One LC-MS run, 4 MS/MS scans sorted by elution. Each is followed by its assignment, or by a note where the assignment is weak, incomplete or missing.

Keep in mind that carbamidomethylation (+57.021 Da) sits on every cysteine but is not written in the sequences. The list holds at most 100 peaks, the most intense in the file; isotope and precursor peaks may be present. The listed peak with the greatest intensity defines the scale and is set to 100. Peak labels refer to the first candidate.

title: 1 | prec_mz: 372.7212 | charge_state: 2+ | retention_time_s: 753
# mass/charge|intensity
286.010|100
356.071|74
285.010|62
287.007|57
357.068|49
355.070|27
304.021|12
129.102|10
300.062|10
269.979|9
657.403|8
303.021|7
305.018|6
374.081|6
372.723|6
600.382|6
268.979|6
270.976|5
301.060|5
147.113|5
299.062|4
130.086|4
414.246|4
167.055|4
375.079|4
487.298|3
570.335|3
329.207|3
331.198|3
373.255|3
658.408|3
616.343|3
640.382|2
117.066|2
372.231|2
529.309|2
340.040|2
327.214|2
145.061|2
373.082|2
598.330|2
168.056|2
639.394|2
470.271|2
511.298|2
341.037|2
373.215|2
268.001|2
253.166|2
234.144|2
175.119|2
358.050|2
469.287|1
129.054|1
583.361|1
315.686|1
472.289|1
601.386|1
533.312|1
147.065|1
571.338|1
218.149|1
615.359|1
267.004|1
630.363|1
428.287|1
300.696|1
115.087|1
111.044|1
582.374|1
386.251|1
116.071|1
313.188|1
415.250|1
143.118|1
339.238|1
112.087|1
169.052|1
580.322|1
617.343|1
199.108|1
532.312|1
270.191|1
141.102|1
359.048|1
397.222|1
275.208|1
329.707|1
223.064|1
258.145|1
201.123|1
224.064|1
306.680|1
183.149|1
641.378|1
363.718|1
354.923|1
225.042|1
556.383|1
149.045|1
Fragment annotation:
147.113 y1
234.144 y2
331.198 y3
487.298 y4
600.382 y5
300.696 y5++
657.403 y6
329.207 y6++
145.061 b2
258.145 b3
414.246 b4
511.298 b5
598.330 b6
129.102 y1-H2O
130.086 y1-NH3
313.188 y3-H2O
469.287 y4-H2O
470.271 y4-NH3
582.374 y5-H2O
639.394 y6-H2O
640.382 y6-NH3
397.222 b4-NH3
580.322 b6-H2O
117.066 a2
386.251 a4
570.335 a6
363.718 precursor-H2O++
372.723 precursor++
112.087 immonium R-NH3
329.707 y6++ M+1
415.250 b4 M+1
571.338 a6 M+1
601.386 y5 M+1
658.408 y6 M+1
Proposed sequence: SGLRPSK, probability 0.90
Error: -1.5 ppm
Share of listed intensity explained: 15%
Backbone bonds with an ion: 6 of 6
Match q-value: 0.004
Residues whose order the peaks leave open: none

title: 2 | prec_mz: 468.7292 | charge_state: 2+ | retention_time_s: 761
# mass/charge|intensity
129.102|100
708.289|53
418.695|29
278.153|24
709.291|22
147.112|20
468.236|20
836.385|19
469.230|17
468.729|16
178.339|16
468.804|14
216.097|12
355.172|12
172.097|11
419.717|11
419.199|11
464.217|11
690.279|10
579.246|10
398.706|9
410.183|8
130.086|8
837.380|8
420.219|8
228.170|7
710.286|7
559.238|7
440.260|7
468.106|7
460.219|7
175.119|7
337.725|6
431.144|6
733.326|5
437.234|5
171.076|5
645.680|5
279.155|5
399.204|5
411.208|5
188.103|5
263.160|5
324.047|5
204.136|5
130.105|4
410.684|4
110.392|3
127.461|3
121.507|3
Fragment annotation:
147.112 y1
278.153 y2
464.217 y4
579.246 y5
708.289 y6
836.385 y7
418.695 y7++
228.170 b2
129.102 y1-H2O
130.086 y1-NH3
690.279 y6-H2O
410.183 y7-NH3++
431.144 int EDGE
130.105 y1-H2O M+1
279.155 y2 M+1
410.684 y7-NH3++ M+1
419.199 y7++ M+1
709.291 y6 M+1
Proposed sequence: VKEDGEMK via the M+1 peak, probability 0.99
Share of listed intensity explained: 58%
Backbone bonds with an ion: 6 of 7
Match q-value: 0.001
Residues whose order the peaks leave open: G5-E6

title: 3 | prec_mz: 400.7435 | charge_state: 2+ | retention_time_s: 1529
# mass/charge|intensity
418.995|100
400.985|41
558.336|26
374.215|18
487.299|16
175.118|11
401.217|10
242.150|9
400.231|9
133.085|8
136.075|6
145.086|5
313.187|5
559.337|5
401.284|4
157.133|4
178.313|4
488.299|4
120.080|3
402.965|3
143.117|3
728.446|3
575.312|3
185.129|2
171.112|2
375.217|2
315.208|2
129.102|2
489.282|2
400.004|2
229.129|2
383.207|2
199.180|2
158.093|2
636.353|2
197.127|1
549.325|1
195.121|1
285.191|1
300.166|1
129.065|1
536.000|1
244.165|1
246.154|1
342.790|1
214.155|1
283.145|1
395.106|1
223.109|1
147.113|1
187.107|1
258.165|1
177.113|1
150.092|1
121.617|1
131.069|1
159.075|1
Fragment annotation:
175.118 y1
246.154 y2
374.215 y4
487.299 y5
558.336 y6
728.446 y8
129.065 b2
242.150 b3
313.187 b4
158.093 y1-NH3
229.129 y2-NH3
300.166 y3-NH3
214.155 a3
285.191 a4
375.217 y4 M+1
488.299 y5 M+1
559.337 y6 M+1
Proposed sequence: AGIALGAAR via the M+1 peak, probability 0.95
Share of listed intensity explained: 31%
Backbone bonds with an ion: 7 of 8
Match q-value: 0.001
Residues whose order the peaks leave open: G6-A7

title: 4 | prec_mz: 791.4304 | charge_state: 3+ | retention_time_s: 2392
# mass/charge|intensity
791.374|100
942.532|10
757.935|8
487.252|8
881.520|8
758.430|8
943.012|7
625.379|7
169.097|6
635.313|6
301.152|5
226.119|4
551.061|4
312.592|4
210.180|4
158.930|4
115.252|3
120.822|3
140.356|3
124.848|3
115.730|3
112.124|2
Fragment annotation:
487.252 y6
881.520 b8
625.379 b12++
757.935 b15++
942.532 b19++
301.152 y4-H2O
169.097 int PA
226.119 int PAG
758.430 b15++ M+1
Proposed sequence: TGRDLPKIPGLTPPAPASNPAGSGV via the M+2 peak, probability 0.55; or other, probability 0.45

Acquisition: This sample is of Arabidopsis thaliana origin. The study searched for regulators of the meiotic recombinase DMC1 stability in Arabidopsis by anti-FLAG immunoprecipitation-mass spectrometry of DMC1-FLAG transgenic plants, with empty-vector (FLAG) plants used to remove background interactors. Candidate interactors were analysed for GO enrichment and DMC1 ubiquitination sites were mapped. Experimental condition: treatment: anti-FLAG immunoprecipitation. Digest: trypsin. Setup: Orbitrap Fusion Lumos, HCD.